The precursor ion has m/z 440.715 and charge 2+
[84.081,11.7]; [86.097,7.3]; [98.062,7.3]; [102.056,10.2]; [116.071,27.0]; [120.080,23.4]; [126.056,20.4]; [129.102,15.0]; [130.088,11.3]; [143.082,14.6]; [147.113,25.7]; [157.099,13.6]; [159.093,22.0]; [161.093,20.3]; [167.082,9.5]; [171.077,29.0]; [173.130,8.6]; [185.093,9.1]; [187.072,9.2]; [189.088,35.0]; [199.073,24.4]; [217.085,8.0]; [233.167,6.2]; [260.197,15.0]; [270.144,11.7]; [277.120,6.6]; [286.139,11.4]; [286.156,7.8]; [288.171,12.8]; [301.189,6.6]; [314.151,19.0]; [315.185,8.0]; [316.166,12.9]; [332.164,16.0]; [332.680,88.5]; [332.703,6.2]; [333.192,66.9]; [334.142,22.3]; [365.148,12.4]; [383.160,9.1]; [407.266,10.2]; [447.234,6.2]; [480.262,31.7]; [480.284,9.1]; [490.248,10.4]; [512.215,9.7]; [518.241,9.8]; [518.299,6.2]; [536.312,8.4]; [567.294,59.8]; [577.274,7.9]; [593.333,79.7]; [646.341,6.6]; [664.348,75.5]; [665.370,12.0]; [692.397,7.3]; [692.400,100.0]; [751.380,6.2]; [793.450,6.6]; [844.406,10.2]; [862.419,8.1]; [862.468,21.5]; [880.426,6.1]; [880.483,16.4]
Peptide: ESPSFWK
Reliability: very high
Mods: none; Explained intensity: 53%; Bond coverage: 6 of 6; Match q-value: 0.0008
Ion assignments:
  147.113 y1
  333.192 y2
  480.262 y3
  567.294 y4
  664.348 y5
  332.680 y5++
  751.380 y6
  217.085 b2
  129.102 y1-H2O
  130.088 y1-NH3
  315.185 y2-H2O
  316.166 y2-NH3
  646.341 y5-H2O
  199.073 b2-H2O
  383.160 b4-H2O
  102.056 a1
  189.088 a2
  286.139 a3
  880.426 precursor
  157.099 internal-SP-CO
  167.082 internal-SP-H2O
  185.093 internal-SP
  314.151 internal-PSF-H2O
  332.164 internal-PSF
  518.241 internal-PSFW
  84.081 imm K-NH3
  120.080 imm F
  159.093 imm W

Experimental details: Material from Schistosoma haematobium was analysed. The sample: run type: fraction series; strain: Egyptian strain; extract: OFFGEL fraction, trypsin digest; fraction: 8. Peptides were generated by digestion with trypsin. Instrument | TripleTOF 5600.